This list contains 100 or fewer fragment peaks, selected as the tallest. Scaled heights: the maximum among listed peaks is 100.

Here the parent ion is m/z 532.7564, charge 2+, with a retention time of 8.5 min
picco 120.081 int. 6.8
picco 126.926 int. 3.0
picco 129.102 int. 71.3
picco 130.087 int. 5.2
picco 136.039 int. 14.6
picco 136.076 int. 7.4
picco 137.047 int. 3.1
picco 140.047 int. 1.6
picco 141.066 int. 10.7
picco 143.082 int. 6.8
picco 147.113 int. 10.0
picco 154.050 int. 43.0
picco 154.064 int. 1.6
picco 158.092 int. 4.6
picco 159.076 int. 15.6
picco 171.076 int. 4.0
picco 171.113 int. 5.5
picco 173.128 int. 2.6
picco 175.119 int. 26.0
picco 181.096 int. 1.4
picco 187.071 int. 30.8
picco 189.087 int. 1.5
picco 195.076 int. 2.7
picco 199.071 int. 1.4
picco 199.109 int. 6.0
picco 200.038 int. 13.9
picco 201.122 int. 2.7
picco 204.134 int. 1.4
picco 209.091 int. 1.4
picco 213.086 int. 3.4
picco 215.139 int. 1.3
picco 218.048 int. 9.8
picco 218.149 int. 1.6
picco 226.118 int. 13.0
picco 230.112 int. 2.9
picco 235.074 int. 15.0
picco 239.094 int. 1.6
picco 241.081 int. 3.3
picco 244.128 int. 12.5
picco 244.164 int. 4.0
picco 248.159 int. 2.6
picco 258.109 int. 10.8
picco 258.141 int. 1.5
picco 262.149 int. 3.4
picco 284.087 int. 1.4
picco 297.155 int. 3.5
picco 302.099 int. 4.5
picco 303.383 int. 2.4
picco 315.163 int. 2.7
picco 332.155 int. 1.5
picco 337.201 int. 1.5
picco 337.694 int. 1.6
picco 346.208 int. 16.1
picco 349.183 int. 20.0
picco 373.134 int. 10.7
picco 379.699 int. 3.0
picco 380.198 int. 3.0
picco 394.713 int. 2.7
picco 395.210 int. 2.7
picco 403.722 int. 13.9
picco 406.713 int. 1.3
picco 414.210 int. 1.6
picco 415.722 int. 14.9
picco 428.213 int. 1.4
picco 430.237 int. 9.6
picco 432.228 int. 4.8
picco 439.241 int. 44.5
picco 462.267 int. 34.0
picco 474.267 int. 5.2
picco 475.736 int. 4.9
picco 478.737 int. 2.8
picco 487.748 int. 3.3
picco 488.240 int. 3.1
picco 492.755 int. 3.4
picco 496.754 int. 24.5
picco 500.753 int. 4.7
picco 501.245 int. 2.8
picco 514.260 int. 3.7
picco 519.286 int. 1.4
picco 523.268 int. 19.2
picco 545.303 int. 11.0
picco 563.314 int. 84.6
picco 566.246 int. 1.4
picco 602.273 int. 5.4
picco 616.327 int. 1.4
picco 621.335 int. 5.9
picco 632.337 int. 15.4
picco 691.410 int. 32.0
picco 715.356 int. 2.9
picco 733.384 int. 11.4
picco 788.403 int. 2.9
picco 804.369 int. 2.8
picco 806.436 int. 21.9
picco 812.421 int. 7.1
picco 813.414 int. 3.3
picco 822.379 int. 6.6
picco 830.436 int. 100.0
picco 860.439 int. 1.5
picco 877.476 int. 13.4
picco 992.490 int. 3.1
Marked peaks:
175.119  y_1
474.267  y_4
545.303  y_5
632.337  y_6
733.384  y_7
830.436  y_8
415.722  y_8++
235.074  b_2
158.092  y_1-NH3
812.421  y_8-H2O
813.414  y_8-NH3
406.713  y_8-H2O++
171.076  b_2-CH4SO
500.753  p-CH4SO++
230.112  internal-SAA
428.213  internal-PTSAA
Sequence: SM[+15.9949]PTSAAIDR (near certain)
PTMs: oxidation on M2; Chemical formula: C42H73N13O17S; Monoisotopic mass: 1063.4968 Da; Precursor mass error: +1.3 ppm; Bond coverage: 6 of 9; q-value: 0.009; Residues whose order the peaks leave open: S1-M2, A7-D9

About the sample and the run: Proteins were digested with trypsin. Fragmentation technique: HCD.